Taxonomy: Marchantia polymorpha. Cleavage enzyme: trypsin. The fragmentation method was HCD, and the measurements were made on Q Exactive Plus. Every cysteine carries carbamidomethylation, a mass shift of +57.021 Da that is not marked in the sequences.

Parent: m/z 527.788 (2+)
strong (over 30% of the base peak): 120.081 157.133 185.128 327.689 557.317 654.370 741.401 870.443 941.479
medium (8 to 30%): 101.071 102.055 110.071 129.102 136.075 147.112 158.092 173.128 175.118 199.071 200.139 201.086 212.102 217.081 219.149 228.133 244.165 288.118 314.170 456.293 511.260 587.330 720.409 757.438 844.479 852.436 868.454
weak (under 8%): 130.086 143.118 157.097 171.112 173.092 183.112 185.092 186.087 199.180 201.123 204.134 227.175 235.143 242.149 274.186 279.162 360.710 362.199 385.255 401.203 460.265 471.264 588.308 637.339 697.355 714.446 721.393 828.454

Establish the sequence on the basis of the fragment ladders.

Precursor at m/z 527.788 and 2+, hence neutral mass 1053.561 Da.

The y series goes from the C-terminus, and its starting value is water plus a proton (19.018):
y1 175.118: +156.100 = R
y2 274.186: +99.068 = V
y3 460.265: +186.079 = W
y4 557.317: +97.052 = P
y5 654.370: +97.053 = P
y6 741.401: +87.031 = S
y7 870.443: +129.042 = E
y8 941.479: +71.036 = A
From: last y ion; to: whole peptide (MH+); difference: 113.09 = L/I

Stepping through the b ions from the N-terminus, beginning from a proton (1.007):
b2 185.128: +184.121 = possibly A + L/I
b3 314.170: +129.042 = E
b4 401.203: +87.033 = S

Record: peptide LAESPPWVR, matched; mass 1053.561 Da, calculated. These steps cannot tell L from I.

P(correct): 99%
Identified fragments: 102.055 imm E | 157.097 int(SP-CO) | 157.133 a2 | 158.092 y1-NH3 | 173.092 int(AE-CO) | 175.118 y1 | 185.092 int(SP) | 185.128 b2 | 199.071 int(ES-H2O) | 201.086 int(AE) | 217.081 int(ES) | 274.186 y2 | 279.162 y4++ | 288.118 int(AES) | 314.170 b3 | 327.689 y5++ | 362.199 y6-H2O++ | 401.203 b4 | 460.265 y3 | 557.317 y4 | 637.339 y5-NH3 | 654.370 y5 | 741.401 y6 | 852.436 y7-H2O | 870.443 y7 | 941.479 y8